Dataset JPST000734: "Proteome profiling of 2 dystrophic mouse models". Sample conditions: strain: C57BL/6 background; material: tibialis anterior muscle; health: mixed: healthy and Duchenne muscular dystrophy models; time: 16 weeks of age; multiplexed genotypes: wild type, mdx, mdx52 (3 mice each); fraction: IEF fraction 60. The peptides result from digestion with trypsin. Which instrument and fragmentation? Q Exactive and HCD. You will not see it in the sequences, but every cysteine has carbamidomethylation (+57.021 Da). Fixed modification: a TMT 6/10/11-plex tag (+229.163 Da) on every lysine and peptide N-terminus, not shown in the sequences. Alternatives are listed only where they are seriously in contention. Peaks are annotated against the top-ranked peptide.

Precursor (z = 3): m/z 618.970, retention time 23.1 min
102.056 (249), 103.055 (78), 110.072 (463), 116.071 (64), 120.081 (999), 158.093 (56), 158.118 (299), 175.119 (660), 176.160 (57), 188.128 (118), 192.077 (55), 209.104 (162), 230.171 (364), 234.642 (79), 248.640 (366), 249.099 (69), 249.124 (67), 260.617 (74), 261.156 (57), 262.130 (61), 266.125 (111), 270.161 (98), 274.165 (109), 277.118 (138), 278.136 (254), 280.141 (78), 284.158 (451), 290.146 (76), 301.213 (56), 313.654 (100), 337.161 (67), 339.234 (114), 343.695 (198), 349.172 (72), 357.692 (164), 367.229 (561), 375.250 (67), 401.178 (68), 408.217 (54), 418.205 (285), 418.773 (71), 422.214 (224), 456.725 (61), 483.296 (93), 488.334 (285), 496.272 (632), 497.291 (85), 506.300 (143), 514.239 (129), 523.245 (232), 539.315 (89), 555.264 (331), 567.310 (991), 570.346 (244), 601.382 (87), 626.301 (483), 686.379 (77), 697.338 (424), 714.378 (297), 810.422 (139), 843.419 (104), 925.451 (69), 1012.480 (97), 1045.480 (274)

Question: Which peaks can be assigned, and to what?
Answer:
m/z 120.081: immonium F
m/z 567.310: b3
m/z 175.119: y1
m/z 496.272: b2
m/z 367.229: b1
m/z 626.301: y5
m/z 110.072: immonium H
m/z 284.158: b3^2+
m/z 697.338: y6
m/z 248.640: b2^2+
m/z 230.171: intact tag
m/z 555.264: y4
m/z 714.378: b4
m/z 418.205: y3
m/z 1045.480: b7
m/z 278.136: y4^2+
m/z 102.056: immonium E
m/z 523.245: b7^2+
m/z 422.214: b5^2+
m/z 357.692: b4^2+
m/z 209.104: int(AH)
m/z 810.422: y7
m/z 277.118: int(FE)
m/z 514.239: b7-H2O^2+
m/z 339.234: a1
m/z 266.125: int(HQ)
m/z 843.419: b5
m/z 313.654: y5^2+
m/z 1012.480: y9
m/z 539.315: a3
m/z 280.141: int(AAH)
m/z 686.379: a4
m/z 290.146: y2
m/z 349.172: y6^2+
m/z 925.451: y8
m/z 401.178: y3-NH3
m/z 249.124: int(FE-CO)
m/z 337.161: int(AHQ)
m/z 456.725: b6-H2O^2+
m/z 158.093: y1-NH3

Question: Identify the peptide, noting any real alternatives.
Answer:
#1 HEAFESDLAAHQDR (very high, 99%)

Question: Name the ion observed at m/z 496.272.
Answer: m/z: 496.272 | Ion: b2 | Description: the first 2 residues (HE), charge 1+

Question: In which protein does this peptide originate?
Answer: Alpha-actinin-1 (Actn1, Q7TPR4), residues 437 to 450; it is shared, with other genes numbering 3.